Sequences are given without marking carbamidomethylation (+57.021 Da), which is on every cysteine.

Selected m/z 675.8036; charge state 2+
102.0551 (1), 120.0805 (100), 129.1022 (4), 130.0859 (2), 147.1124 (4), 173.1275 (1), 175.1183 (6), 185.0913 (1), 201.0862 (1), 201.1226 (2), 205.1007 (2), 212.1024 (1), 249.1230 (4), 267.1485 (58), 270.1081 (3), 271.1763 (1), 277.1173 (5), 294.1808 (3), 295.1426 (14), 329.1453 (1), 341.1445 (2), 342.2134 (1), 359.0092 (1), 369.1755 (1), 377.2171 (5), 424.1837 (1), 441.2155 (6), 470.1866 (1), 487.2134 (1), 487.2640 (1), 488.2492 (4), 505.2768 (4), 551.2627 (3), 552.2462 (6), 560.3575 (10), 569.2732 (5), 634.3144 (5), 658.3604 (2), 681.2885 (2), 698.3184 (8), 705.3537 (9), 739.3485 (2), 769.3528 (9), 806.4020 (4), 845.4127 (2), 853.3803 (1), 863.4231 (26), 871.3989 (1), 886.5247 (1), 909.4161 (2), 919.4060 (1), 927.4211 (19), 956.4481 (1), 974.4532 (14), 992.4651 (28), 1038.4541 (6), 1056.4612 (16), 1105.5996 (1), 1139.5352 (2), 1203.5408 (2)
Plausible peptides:
* FFEGTAEQM(ox)FK, near certain
Modifications: oxidation on M9; Formula: C62H87N13O19S; Error: -2.6 ppm; Cleavages seen: 9 of 10; Measured neutral mass: 1349.593 Da
Peaks accounted for: 102.0551 [immonium E] | 120.0805 [immonium F] | 129.1022 [y1-H2O] | 130.0859 [y1-NH3] | 147.1124 [y1] | 201.0862 [internal AE] | 249.1230 [internal FE-CO] | 267.1485 [a2] | 277.1173 [internal FE] | 294.1808 [y2] | 295.1426 [b2] | 329.1453 [internal AEQ] | 341.1445 [y5-NH3²⁺] | 377.2171 [y3-CH4SO] | 424.1837 [b3] | 441.2155 [y3] | 505.2768 [y4-CH4SO] | 551.2627 [y4-H2O] | 552.2462 [y4-NH3] | 569.2732 [y4] | 634.3144 [y5-CH4SO] | 681.2885 [y5-NH3] | 698.3184 [y5] | 705.3537 [y6-CH4SO] | 769.3528 [y6] | 806.4020 [y7-CH4SO] | 853.3803 [y7-NH3] | 863.4231 [y8-CH4SO] | 909.4161 [y8-H2O] | 927.4211 [y8] | 992.4651 [y9-CH4SO] | 1038.4541 [y9-H2O] | 1056.4612 [y9] | 1139.5352 [y10-CH4SO] | 1203.5408 [y10]

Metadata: Taxon: Schistosoma mansoni. The sample: material: esophageal fragment of adult worm; time: adult, 45 days after mouse infection. The digest was prepared with trypsin. Acquisition was done on Q Exactive HF.